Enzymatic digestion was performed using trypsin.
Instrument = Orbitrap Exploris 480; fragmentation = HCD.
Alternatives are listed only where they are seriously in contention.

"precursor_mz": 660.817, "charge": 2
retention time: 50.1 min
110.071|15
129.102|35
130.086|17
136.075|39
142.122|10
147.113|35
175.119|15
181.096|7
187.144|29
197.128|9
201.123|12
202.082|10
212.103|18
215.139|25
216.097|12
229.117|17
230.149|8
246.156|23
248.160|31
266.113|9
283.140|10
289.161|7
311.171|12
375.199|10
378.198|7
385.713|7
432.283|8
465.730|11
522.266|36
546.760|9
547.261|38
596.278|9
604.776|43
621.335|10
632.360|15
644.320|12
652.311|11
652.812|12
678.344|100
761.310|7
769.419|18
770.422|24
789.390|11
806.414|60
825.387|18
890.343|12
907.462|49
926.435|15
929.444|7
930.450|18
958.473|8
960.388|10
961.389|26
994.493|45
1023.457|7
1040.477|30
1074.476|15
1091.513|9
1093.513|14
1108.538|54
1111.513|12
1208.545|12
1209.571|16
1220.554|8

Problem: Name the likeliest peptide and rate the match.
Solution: {"IDYC[Carbamidomethyl]HAEALTK": "99%"}

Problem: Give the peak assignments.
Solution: 110.071 imm H, 129.102 y1-H2O, 130.086 y1-NH3, 136.075 imm Y, 147.113 y1, 201.123 a2, 229.117 b2, 230.149 y2-H2O, 248.160 y2, 432.283 y4, 546.760 y9++, 632.360 y6, 769.419 y7, 929.444 y8, 960.388 b8